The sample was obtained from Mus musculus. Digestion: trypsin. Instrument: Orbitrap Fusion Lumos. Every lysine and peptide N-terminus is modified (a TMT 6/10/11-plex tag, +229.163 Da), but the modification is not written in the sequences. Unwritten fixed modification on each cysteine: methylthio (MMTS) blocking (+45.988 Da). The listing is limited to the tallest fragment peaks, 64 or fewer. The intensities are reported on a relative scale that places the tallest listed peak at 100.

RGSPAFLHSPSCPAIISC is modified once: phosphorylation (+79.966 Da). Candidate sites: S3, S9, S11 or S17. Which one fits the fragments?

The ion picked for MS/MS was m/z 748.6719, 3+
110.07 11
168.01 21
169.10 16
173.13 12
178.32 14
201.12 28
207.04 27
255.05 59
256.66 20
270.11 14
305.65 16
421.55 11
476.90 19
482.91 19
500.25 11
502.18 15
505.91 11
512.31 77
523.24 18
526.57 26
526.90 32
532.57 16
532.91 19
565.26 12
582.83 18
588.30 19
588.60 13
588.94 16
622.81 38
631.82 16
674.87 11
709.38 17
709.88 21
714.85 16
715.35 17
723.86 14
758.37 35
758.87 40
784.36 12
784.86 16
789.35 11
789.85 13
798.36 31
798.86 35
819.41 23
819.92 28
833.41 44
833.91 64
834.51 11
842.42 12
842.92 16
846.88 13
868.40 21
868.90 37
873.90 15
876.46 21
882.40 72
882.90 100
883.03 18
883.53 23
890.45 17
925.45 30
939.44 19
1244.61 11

The evidence from b3^2 at 305.65, b8^2 at 588.30 and b6 at 925.45 fits S3 and not S9. Ion evidence (b3^2 at 305.65, b8^2 at 588.30 and b6 at 925.45) fits S3, not S11. The site that agrees with y2 at 255.05, b12^2 at 798.36 and b14^2 at 882.40 is S3 and not S17. Position of the modification: S3. Written out: RGS[+79.9663]PAFLHSPSCPAIISC.

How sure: 0.99
What each peak is:
- 110.07: immonium H
- 168.01: y1
- 255.05: y2
- 256.66: b3-H3PO4^2
- 305.65: b3^2
- 502.18: int. PSCPA
- 512.31: b3-H3PO4
- 582.83: b9-H3PO4^2
- 588.30: b8^2
- 622.81: b9-H2O^2
- 631.82: b9^2
- 674.87: b11-H3PO4^2
- 714.85: b11-H2O^2
- 715.35: b11-H2O^2 iso1
- 723.86: b11^2
- 789.35: b12-H2O^2
- 789.85: b12-H2O^2 iso1
- 798.36: b12^2
- 798.86: b12^2 iso1
- 833.41: b14-H3PO4^2
- 833.91: b14-H3PO4^2 iso1
- 846.88: b13^2
- 873.90: b14-NH3^2
- 882.40: b14^2
- 882.90: b14^2 iso1
- 925.45: b6
- 1244.61: b9-H2O